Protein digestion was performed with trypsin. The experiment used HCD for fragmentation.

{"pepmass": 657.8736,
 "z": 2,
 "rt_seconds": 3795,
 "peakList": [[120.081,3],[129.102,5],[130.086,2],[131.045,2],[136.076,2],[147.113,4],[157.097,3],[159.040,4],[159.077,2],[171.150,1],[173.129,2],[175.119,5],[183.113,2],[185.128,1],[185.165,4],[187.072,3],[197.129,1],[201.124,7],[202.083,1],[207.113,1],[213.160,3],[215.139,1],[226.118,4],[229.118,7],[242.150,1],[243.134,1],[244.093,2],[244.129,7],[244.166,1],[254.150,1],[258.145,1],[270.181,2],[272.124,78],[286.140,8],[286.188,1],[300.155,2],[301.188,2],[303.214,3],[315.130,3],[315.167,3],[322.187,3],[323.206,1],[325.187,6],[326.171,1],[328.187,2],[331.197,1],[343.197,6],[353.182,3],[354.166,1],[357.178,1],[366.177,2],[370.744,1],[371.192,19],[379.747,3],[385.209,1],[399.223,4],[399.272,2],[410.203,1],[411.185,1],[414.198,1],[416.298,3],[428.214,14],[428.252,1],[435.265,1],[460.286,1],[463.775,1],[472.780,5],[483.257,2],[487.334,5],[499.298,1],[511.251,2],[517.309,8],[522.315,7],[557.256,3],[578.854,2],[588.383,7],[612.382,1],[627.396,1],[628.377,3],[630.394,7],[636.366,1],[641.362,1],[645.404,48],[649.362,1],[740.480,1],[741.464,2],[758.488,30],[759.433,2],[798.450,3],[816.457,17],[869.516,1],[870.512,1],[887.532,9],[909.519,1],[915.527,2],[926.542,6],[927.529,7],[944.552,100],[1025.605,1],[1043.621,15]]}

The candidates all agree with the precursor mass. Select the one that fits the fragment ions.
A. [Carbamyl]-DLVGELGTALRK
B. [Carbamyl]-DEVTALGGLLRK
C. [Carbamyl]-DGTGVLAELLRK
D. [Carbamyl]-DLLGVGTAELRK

Answer A: [Carbamyl]-DLVGELGTALRK. Ion matches (b and y): 20 for A, 5 for B, 5 for C and 9 for D.

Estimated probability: 0.99
Peak identities:
ion	m/z
y(1)-H2O	129.102
y(1)-NH3	130.086
a(1)	131.045
y(1)	147.113
internal VG	157.097
b(1)	159.040
internal GT	159.077
internal AL	185.128
internal LV-CO	185.165
internal GE	187.072
internal LV	213.160
internal EL-CO	215.139
internal EL	243.134
a(2)	244.129
internal LVG	270.181
b(2)	272.124
internal VGE	286.140
y(2)-NH3	286.188
internal GEL	300.155
y(2)	303.214
y(6)^2+	323.206
a(3)	343.197
b(3)-H2O	353.182
internal GELG	357.178
y(7)-H2O^2+	370.744
b(3)	371.192
y(7)^2+	379.747
internal LVGE	399.223
y(3)-NH3	399.272
b(4)-H2O	410.203
y(3)	416.298
b(4)	428.214
y(8)-H2O^2+	435.265
y(9)-H2O^2+	463.775
y(9)^2+	472.780
y(4)	487.334
y(10)^2+	522.315
b(5)	557.256
y(11)^2+	578.854
y(5)	588.383
y(6)-H2O	627.396
y(6)-NH3	628.377
y(6)	645.404
precursor-NH3^2+	649.362
y(7)-H2O	740.480
y(7)-NH3	741.464
y(7)	758.488
y(8)-H2O	869.516
y(8)-NH3	870.512
y(8)	887.532
y(9)-H2O	926.542
y(9)-NH3	927.529
y(9)	944.552
y(10)-H2O	1025.605
y(10)	1043.621